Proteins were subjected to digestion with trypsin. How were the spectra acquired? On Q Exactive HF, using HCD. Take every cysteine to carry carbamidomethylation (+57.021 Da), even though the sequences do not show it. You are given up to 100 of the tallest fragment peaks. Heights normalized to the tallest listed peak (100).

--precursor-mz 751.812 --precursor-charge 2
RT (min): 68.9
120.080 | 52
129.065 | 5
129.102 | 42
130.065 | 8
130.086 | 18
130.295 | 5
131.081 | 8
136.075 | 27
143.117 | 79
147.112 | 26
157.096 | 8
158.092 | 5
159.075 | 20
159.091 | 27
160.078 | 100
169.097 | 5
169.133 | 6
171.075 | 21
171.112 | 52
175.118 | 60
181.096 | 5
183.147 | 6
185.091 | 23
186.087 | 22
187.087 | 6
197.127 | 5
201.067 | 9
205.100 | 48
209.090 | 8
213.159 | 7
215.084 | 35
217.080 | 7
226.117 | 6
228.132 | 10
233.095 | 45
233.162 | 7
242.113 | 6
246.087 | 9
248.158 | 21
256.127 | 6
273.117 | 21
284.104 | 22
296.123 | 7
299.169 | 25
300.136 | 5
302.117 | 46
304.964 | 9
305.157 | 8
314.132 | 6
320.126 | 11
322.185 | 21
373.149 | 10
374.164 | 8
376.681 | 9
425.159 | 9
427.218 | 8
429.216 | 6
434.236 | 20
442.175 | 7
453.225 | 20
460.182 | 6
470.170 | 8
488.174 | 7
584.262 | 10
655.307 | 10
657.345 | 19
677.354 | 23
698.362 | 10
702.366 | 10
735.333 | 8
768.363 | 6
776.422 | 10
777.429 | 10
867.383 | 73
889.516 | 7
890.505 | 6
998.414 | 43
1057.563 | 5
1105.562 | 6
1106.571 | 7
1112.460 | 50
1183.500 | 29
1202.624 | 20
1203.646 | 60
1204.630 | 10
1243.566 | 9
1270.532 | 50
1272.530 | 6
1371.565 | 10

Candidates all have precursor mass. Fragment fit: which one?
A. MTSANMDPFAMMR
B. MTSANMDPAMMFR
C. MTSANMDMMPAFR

The answer is B, MTSANMDPAMMFR.

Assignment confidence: almost certain, 99%
Matched peaks:
175.118,y1 +R
322.185,y2 +F
453.225,y3 +M
584.262,y4 +M
655.307,y5 +A
376.681,y6²⁺ +P
867.383,y7 +D
998.414,y8 +M
1112.460,y9 +N
1183.500,y10 +A
1270.532,y11 +S
1371.565,y12 +T
233.095,b2 +MT
320.126,b3 +S
158.092,y1-NH3
305.157,y2-NH3
735.333,y6-NH3
215.084,b2-H2O
302.117,b3-H2O
373.149,b4-H2O
488.174,b5-NH3
205.100,a2
273.117,internal SAN
300.136,internal PAM
374.164,internal TSAN
120.080,imm. F
Further peaks fit a co-eluting peptide: AVQPSELVGSVWTK, 2+, precursor 750.90. Ions: y1 147.112, b2 171.112, y2 248.158, b3 299.169, y3 434.236, y6 677.354, y7 776.422